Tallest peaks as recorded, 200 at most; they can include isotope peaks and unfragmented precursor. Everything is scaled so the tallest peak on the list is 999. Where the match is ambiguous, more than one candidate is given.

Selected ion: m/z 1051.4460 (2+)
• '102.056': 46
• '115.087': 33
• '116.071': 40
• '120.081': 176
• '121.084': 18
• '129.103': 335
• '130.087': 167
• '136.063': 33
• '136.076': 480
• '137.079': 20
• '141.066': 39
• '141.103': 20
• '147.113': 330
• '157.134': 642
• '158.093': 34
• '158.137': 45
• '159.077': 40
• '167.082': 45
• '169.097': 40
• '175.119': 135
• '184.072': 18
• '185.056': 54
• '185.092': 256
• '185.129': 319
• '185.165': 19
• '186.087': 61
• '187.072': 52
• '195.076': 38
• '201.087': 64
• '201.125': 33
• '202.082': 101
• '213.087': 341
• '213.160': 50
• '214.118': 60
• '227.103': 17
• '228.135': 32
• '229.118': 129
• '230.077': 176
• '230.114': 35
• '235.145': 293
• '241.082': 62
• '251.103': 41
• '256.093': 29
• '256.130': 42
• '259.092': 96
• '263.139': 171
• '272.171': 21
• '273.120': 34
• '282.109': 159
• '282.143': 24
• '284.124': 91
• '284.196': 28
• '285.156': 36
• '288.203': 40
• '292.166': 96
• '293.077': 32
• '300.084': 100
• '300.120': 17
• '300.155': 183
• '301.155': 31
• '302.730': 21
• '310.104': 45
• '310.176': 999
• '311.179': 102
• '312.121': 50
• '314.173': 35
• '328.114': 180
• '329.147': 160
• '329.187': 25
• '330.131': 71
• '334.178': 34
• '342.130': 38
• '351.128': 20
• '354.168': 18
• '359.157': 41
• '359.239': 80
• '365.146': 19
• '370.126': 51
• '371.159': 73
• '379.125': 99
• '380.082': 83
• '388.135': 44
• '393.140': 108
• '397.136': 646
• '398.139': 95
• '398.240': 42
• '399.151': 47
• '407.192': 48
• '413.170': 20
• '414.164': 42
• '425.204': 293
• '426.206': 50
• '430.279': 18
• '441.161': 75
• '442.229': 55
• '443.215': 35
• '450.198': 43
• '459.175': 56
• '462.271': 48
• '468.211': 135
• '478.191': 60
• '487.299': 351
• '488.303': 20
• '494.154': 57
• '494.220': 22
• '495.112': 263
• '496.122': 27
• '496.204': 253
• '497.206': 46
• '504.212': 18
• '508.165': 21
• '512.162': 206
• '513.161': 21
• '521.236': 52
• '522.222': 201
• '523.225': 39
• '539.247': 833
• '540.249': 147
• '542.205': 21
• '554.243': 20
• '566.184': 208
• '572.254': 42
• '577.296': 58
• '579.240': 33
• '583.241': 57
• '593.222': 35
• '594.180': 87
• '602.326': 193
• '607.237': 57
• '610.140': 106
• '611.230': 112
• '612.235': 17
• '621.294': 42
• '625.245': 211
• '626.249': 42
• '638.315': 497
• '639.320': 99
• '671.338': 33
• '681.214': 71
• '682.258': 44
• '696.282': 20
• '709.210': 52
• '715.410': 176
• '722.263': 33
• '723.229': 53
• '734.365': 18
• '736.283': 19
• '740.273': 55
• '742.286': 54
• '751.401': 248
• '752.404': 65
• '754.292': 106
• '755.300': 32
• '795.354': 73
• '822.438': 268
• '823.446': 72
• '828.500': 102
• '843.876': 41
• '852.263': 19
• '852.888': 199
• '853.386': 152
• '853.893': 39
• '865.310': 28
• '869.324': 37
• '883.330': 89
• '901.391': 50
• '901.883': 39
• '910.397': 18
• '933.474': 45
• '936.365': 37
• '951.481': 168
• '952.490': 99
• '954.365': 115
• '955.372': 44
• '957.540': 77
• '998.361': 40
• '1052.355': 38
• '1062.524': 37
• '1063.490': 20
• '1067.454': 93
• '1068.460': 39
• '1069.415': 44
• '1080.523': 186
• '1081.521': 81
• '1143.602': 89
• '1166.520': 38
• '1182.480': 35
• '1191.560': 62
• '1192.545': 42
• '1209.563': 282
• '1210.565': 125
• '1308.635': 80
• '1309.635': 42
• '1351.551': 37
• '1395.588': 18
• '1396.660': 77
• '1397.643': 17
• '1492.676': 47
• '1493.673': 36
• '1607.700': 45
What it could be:
1. AIDPDS[+79.9663]DVEEEALVNDYK (confident)
Modified residues: phosphorylation on S6; Monoisotopic mass: 2100.8776 Da; Intensity explained: 58%; Bond coverage: 13 of 17; Protein: Eukaryotic translation initiation factor 3 subunit L (NCU06279, Q7SB62); Location: 13-30; Species: Neurospora crassa; Observed mass: 2100.877 Da; Residues whose order the peaks leave open: A1-I2, P4-D7
Identified fragments: y1 +K 147.11, y2 +Y 310.18, y3 +D 425.20, y4 +N 539.25, y5 +V 638.32, y6 +L 751.40, y7 +A 822.44, y8 +E 951.48, y9 +E 1080.52, y10 +E 1209.56, y11 +V 1308.64, b2 +AI 185.13, b3 +D 300.16, y1-H2O 129.10, y1-NH3 130.09, y2-H2O 292.17, y3-H2O 407.19, y4-H2O 521.24, y4-NH3 522.22, y5-NH3 621.29, y8-H2O 933.47, y9-NH3 1063.49, y10-H2O 1191.56, y10-NH3 1192.55, y13-H3PO4 1492.68, y14-H3PO4 1607.70, y15-H3PO4 2+ 852.89, y16-H3PO4 2+ 910.40, b3-H2O 282.14, b7-H3PO4 696.28, b8-H3PO4 795.35, b11-H3PO4 1182.48, a2 157.13, internal DP-CO 185.09, internal LV-CO 185.17, internal EA 201.09, internal ID-CO 201.13, internal ND-CO 202.08, internal DP 213.09, internal LV 213.16, internal VN 214.12, internal ID 229.12, internal ND 230.08, internal EE-H2O 241.08, internal EE 259.09, internal ALV 284.20, internal EEA-H2O 312.12, internal EAL 314.17, internal DPD 328.11, internal VND 329.15, internal EEA 330.13, internal EEE-H2O 370.13, internal EEE 388.14, internal NDY 393.14, internal ALVN 398.24, internal LVND 442.23, internal EEAL 443.22, internal EEEA 459.18, internal DPDS[+79.9663] 495.11, internal PDS[+79.9663]DV 594.18, internal PDS[+79.9663]DVE 723.23, immonium E 102.06, immonium Y 136.08, immonium Y isotope 137.08, a2 isotope 158.14, b3 isotope 301.16, y2 isotope 311.18, y3 isotope 426.21, y4-NH3 isotope 523.23, y4 isotope 540.25, y5 isotope 639.32, y6 isotope 752.40, y7 isotope 823.45, y15-H3PO4 2+ isotope 853.39, y15-H3PO4 2+ 2nd isotope 853.89, y8 isotope 952.49, y9 isotope 1081.52, y10 isotope 1210.57, y11 isotope 1309.64, y13-H3PO4 isotope 1493.67

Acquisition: Biological source: Neurospora crassa. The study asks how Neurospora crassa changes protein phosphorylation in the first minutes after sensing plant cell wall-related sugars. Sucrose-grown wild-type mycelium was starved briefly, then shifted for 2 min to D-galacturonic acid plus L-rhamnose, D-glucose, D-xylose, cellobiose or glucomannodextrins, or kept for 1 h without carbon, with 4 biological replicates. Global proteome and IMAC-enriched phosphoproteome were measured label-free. Sample details: strain: FGSC 2489; genotype: wild type; medium: Vogel's salts, pre-grown on 2% sucrose; treatment: D-galacturonic acid + L-rhamnose; dose: 1 mM each; time: 2 minute; extract: IMAC phosphopeptide enrichment. Protein digestion was performed with trypsin. The instrument in this experiment was Q Exactive.